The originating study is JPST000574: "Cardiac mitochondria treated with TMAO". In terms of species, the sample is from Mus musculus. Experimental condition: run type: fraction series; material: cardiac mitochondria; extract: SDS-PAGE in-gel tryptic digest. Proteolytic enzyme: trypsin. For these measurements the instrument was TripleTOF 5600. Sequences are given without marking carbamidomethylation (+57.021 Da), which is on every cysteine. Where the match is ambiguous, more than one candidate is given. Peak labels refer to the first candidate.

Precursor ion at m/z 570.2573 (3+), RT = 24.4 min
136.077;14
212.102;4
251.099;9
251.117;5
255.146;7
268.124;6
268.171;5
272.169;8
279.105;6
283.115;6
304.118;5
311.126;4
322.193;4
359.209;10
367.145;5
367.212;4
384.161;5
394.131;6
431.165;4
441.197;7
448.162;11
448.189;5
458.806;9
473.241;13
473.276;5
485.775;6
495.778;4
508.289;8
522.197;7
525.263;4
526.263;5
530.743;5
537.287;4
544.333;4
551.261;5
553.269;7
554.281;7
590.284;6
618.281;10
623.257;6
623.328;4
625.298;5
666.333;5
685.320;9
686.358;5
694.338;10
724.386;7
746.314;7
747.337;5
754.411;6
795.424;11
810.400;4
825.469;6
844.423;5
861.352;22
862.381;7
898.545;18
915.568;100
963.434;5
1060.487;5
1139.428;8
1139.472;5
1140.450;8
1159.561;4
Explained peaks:
861.352 b7
136.077 imm. Y
473.241 y4
448.162 b3
359.209 y3
618.281 b5
685.320 y6
272.169 y2
1139.428 b9
553.269 y5-NH3
255.146 y2-NH3
746.314 b6
283.115 a2
384.161 b3-CH4SO
963.434 y8
Best candidate: M[+15.9949]YHGIQDYDPNSPR
Estimated confidence: 90%
Modifications: oxidation on M1; Elemental formula: C73H105N21O25S; Calculated monoisotopic mass: 1707.7311 Da; Intensity explained: 27%; Backbone bonds with an ion: 9 of 13; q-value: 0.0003; From protein: Phytanoyl-CoA dioxygenase, peroxisomal (Phyh, O35386); Neutral mass: 1707.750 Da; Residues the ladder does not order: M1-H3, G4-I5, P13-R14